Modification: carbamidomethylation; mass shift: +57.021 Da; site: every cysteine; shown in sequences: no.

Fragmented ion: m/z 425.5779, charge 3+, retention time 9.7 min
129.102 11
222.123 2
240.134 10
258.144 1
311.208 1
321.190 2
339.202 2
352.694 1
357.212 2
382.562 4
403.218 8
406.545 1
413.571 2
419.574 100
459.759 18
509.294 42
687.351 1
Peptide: EKVLTSSARQR, high, 90%
Modified residues: none
Explained intensity: 91%
Assignments: {"419.574": "parent-H2O+++", "509.294": "y9++", "459.759": "y8++", "240.134": "b2-H2O", "403.218": "y7++", "382.562": "y10+++", "339.202": "b3-H2O", "357.212": "b3", "258.144": "b2", "352.694": "y6++", "687.351": "y6-NH3"}

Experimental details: The sample was digested using trypsin. Peptide fragmentation: HCD.